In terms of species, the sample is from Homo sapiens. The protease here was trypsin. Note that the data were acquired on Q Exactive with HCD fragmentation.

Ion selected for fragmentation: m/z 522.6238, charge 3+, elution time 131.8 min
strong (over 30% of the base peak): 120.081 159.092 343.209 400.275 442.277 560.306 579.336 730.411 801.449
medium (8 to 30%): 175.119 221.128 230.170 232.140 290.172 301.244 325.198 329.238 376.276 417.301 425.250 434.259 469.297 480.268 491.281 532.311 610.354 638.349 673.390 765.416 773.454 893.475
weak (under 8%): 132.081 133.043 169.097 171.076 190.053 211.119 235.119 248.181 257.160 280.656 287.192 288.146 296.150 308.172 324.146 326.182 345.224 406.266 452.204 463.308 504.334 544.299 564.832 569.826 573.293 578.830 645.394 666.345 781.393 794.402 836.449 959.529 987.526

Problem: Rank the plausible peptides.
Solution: [+229.1629]-VAC[+57.0215]IGAWHPARV
Posterior probability: 0.99

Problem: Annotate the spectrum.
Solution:
m/z 442.277: y4
m/z 560.306: b3
m/z 730.411: b5
m/z 159.092: imm W
m/z 801.449: b6
m/z 400.275: b2
m/z 579.336: y5
m/z 230.170: cleaved tag
m/z 329.238: b1
m/z 773.454: a6
m/z 532.311: a3
m/z 673.390: b4
m/z 425.250: y4-NH3
m/z 765.416: y6
m/z 893.475: y8
m/z 290.172: y5++
m/z 301.244: a1
m/z 325.198: internal-PAR
m/z 133.043: imm C(cam)
m/z 645.394: a4
m/z 959.529: a7
m/z 235.119: internal-HP
m/z 257.160: y2-NH3
m/z 324.146: internal-WH
m/z 836.449: y7
m/z 987.526: b7
m/z 169.097: internal-PA
m/z 345.224: y3
m/z 452.204: internal-GAWH
m/z 296.150: internal-WH-CO

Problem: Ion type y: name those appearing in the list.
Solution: y3, y4, y5, y6, y7 and y8.

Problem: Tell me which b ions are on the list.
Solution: b1, b2, b3, b4, b5, b6 and b7.

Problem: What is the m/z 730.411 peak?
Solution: At m/z 730.411 the ion is b5, which denotes the first 5 residues (VACIG), charge 1+.